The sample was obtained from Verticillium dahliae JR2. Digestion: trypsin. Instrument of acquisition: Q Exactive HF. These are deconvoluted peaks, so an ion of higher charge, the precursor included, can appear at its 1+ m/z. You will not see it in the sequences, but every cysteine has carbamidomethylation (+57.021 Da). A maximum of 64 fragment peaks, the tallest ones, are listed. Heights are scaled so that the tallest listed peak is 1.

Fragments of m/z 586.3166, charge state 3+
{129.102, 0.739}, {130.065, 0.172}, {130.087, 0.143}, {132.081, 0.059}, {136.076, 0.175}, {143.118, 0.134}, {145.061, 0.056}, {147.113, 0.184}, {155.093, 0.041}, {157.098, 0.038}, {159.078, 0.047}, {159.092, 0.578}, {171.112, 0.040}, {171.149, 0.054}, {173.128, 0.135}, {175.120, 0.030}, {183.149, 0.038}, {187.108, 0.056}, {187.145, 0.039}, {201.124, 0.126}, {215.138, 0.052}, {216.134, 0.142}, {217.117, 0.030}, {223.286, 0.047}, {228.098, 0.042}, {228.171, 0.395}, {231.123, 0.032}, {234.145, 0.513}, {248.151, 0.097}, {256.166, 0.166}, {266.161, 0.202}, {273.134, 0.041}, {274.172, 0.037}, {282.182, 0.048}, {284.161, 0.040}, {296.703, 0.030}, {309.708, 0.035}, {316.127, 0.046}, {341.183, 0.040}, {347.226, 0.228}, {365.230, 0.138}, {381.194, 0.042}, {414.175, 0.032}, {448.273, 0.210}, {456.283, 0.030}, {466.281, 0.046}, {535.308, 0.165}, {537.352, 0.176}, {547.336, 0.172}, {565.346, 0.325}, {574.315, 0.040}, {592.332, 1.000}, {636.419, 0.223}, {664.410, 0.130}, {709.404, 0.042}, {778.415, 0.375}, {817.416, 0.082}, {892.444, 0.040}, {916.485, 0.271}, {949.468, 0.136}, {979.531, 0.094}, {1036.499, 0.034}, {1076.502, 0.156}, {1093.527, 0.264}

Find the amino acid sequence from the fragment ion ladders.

From precursor m/z 586.3166 and charge 3+, the neutral mass comes to 1755.928 Da.

Series: y; read from: C-terminus; start: water plus a proton (19.018):
y1 147.113: +128.095 = K
y2 234.145: +87.032 = S
y3 347.226: +113.081 = L/I
y4 448.273: +101.047 = T
y5 535.308: +87.035 = S
y6 592.332: +57.024 = G
y7 778.415: +186.083 = W
y8 892.444: +114.029 = N
y9 949.468: +57.024 = G
y10 1036.499: +87.031 = S
y11 1093.527: +57.028 = G
Mass difference, last y ion to MH+: 663.41 = an unread stretch

b ladder, read from the N-terminal end, beginning with a proton (1.007):
b2 266.161: +265.154 = tentatively H + K, order unknown
b3 365.230: +99.069 = V
b4 466.281: +101.051 = T
b5 565.346: +99.065 = V
b6 664.410: +99.064 = V
b 979.531: +315.121 = tentatively E + W, order unknown

Sequence with mass gaps: [265.154]VTVVGSGNWGSTLSK. I and L are not distinguished.

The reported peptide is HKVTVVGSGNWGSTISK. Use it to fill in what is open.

265.154 = HK (calculated 265.154)
Calculated mass 1755.927 Da; observed 1755.928 Da.

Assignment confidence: firm
Fragment annotation: 129.102: y1-18, 130.087: y1-17, 145.061: int(GS), 147.113: y1, 157.098: int(VG), 159.092: imm W, 173.128: int(VT-28), 187.145: int(TI-28), 201.124: int(VT), 215.138: int(TI), 216.134: y2-18, 217.117: y2-17, 228.171: int(KV), 234.145: y2, 248.151: b2-18, 256.166: int(VVG), 266.161: b2, 274.172: b5-18(2+), 316.127: int(GSGN), 347.226: y3, 365.230: b3, 381.194: y7-17(2+), 448.273: y4, 466.281: b4, 535.308: y5, 537.352: a5, 547.336: b5-18, 565.346: b5, 574.315: y6-18, 592.332: y6, 636.419: a6, 664.410: b6, 778.415: y7, 892.444: y8, 949.468: y9, 979.531: b10, 1036.499: y10, 1076.502: y11-17, 1093.527: y11